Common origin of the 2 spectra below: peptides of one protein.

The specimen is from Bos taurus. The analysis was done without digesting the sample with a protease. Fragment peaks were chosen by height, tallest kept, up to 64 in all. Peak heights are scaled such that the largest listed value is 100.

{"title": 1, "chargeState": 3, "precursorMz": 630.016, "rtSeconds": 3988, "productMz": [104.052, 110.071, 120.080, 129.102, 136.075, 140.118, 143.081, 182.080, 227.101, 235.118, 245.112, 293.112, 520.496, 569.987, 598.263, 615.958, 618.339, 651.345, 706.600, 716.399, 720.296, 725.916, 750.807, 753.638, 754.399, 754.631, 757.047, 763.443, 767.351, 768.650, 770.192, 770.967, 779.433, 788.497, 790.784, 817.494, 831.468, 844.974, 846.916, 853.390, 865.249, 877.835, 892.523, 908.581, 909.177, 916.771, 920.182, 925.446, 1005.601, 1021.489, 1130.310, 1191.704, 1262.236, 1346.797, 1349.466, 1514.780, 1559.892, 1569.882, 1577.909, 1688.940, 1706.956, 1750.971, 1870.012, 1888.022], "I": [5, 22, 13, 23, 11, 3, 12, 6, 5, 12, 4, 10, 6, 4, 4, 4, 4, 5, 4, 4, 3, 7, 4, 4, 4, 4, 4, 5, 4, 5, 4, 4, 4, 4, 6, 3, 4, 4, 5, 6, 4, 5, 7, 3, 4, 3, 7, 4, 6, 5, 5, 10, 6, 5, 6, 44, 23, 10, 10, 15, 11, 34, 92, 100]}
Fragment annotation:
110.071: imm. H
136.075: imm. Y
182.080: y1
235.118: b2
293.112: y2-H2O
598.263: b5
716.399: b13-H2O²⁺
779.433: y6
844.974: b15-H2O²⁺
892.523: y7
1005.601: y8
1191.704: y10
1559.892: b14-H2O
1577.909: b14
1688.940: b15-H2O
1706.956: b15
1750.971: y15
1888.022: prec
First choice: HPEYAVSVLLRLAKEY
Assignment confidence: 0.99

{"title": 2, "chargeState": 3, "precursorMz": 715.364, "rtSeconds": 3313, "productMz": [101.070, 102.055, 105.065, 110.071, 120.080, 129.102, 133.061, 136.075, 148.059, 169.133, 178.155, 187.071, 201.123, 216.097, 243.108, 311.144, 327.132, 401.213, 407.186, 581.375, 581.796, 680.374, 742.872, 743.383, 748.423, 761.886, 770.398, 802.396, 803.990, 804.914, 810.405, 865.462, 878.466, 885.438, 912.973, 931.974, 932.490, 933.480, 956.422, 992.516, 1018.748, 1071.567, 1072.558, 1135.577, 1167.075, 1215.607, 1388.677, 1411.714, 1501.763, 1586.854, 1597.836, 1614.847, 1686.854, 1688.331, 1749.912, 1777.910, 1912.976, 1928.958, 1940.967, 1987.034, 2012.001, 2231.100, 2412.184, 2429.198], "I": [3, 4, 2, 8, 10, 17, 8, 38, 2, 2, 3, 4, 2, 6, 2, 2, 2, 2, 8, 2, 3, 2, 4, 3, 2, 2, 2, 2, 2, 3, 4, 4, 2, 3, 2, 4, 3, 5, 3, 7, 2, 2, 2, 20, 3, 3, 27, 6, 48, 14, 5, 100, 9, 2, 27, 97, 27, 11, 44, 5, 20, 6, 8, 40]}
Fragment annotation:
102.055: imm. E
110.071: imm. H
120.080: imm. F
133.061: y1
136.075: imm. Y
187.071: y2-NH3
327.132: internal YY
581.796: b9²⁺
742.872: b12-NH3²⁺
885.438: y7
1388.677: b11
1501.763: b12
1586.854: a13
1597.836: b13-NH3
1614.847: b13
1749.912: a14
1777.910: b14
1912.976: a15
1940.967: b15
2012.001: b16
First choice: ARRHPYFYAPELLYYAN
Assignment confidence: 0.95

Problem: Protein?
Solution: Albumin (ALB, P02769).

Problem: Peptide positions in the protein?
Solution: ARRHPYFYAPELLYYAN (166-182), HPEYAVSVLLRLAKEY (361-376).

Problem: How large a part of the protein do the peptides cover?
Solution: 5%, that is 33 of 607 residues.